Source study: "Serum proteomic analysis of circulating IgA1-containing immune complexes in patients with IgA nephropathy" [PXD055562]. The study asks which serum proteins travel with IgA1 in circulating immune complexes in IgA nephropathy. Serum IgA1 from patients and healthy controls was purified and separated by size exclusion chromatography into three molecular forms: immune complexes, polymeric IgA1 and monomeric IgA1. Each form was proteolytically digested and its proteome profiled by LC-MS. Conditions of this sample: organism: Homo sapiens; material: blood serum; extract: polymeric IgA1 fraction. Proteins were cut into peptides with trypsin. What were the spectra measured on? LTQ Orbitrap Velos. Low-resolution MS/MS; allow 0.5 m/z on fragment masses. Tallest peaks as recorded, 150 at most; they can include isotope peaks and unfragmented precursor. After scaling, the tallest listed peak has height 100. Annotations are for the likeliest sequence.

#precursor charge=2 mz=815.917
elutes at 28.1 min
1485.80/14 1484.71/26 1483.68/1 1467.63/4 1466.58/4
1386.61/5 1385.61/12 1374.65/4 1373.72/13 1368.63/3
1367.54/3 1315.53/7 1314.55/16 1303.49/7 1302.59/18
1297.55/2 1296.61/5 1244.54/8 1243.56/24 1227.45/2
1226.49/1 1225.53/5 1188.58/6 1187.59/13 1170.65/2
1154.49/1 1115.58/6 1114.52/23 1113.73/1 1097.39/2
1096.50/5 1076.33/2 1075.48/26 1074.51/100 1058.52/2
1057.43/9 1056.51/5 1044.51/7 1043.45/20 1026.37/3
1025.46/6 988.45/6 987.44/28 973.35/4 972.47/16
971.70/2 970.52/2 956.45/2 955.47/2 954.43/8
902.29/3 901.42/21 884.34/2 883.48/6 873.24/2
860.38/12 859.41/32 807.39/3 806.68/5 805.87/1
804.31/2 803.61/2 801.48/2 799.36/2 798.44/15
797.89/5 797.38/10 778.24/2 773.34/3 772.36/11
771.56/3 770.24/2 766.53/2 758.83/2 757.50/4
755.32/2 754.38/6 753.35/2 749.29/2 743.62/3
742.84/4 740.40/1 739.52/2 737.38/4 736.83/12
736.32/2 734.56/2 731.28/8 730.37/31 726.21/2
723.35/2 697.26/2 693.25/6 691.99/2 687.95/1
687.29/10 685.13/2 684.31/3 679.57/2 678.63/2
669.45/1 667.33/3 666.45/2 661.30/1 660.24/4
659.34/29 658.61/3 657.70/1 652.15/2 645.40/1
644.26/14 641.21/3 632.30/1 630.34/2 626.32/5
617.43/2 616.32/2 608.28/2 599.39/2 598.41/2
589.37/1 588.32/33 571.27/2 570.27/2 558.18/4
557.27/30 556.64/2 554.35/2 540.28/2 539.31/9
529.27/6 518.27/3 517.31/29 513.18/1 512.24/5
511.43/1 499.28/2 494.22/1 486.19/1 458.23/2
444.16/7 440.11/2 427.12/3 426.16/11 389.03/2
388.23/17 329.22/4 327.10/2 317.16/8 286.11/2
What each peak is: 317.16 = y3; 329.22 = b4; 388.23 = y4; 426.16 = b5-H2O; 427.12 = b5-H2O 13C; 444.16 = b5; 517.31 = y5; 518.27 = y5 13C; 529.27 = a6; 539.31 = b6-H2O; 540.28 = b6-H2O 13C; 557.27 = b6; 558.18 = b6 13C; 588.32 = y6; 589.37 = y6 13C; 616.32 = a7; 626.32 = b7-H2O; 644.26 = b7; 645.40 = b7 13C; 659.34 = y7; 660.24 = y7 13C; 687.29 = y14^2+; 730.37 = y8; 731.28 = y8 13C; 736.83 = y15^2+; 754.38 = b8-H2O; 772.36 = b8; 773.34 = b8 13C; 859.41 = y9; 860.38 = y9 13C; 883.48 = b9-H2O; 901.42 = b9; 902.29 = b9 13C; 954.43 = b10-H2O; 972.47 = b10; 973.35 = b10 13C; 987.44 = y10; 988.45 = y10 13C; 1025.46 = b11-H2O; 1043.45 = b11; 1044.51 = b11 13C; 1056.51 = y11-H2O; 1057.43 = y11-NH3; 1058.52 = y11-NH3 13C; 1074.51 = y11; 1075.48 = y11 13C; 1096.50 = b12-H2O; 1114.52 = b12; 1115.58 = b12 13C; 1170.65 = y12-NH3; 1187.59 = y12; 1188.58 = y12 13C; 1225.53 = b13-H2O; 1243.56 = b13; 1244.54 = b13 13C; 1296.61 = b14-H2O; 1302.59 = y13; 1303.49 = y13 13C; 1314.55 = b14; 1315.53 = b14 13C; 1367.54 = b15-H2O; 1368.63 = b15-NH3; 1373.72 = y14; 1374.65 = y14 13C; 1385.61 = b15; 1386.61 = b15 13C; 1467.63 = b16-NH3; 1484.71 = b16; 1485.80 = b16 13C
Sequence: SAVADISQEAAAEAAVK
Posterior probability: 0.99
Elemental formula: C68H115N19O27; Share of listed intensity explained: 81%; Backbone bonds with an ion: 15 of 16; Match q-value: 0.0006; Residues the ladder does not order: S1-A2